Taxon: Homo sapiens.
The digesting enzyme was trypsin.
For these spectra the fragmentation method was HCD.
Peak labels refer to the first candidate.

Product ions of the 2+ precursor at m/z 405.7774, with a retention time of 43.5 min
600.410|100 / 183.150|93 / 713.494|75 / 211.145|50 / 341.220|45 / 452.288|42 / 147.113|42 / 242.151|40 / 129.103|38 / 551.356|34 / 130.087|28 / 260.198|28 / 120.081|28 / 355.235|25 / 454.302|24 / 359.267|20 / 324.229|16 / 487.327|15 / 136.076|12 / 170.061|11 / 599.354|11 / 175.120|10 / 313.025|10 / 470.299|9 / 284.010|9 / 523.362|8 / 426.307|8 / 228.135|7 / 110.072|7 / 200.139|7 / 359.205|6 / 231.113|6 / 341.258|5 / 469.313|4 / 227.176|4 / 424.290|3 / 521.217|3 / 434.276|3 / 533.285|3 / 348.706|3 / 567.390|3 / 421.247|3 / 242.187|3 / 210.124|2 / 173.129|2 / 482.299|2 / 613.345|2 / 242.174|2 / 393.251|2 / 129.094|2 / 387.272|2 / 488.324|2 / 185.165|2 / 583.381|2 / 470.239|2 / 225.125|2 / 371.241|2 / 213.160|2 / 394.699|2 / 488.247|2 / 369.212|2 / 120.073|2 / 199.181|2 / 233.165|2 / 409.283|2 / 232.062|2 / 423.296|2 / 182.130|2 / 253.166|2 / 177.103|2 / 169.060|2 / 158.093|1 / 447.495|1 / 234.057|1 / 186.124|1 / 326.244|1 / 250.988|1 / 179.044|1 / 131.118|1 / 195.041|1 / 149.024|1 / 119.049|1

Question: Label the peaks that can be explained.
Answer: 147.113 -> y1 +K, 260.198 -> y2 +I, 359.267 -> y3 +V, 487.327 -> y4 +Q, 600.410 -> y5 +L, 713.494 -> y6 +L, 211.145 -> b2 +PL, 324.229 -> b3 +L, 452.288 -> b4 +Q, 551.356 -> b5 +V, 129.103 -> y1-H2O, 130.087 -> y1-NH3, 242.187 -> y2-H2O, 341.258 -> y3-H2O, 469.313 -> y4-H2O, 470.299 -> y4-NH3, 583.381 -> y5-NH3, 434.276 -> b4-H2O, 183.150 -> a2, 424.290 -> a4, 523.362 -> a5, 185.165 -> int VI-CO, 199.181 -> int LL-CO, 200.139 -> int QV-CO, 213.160 -> int VI, 227.176 -> int LL, 228.135 -> int QV, 242.151 -> int LQ, 341.220 -> int LQV, 355.235 -> int LLQ, 454.302 -> int LLQV

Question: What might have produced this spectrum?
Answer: PLLQVIK
Certainty: 0.99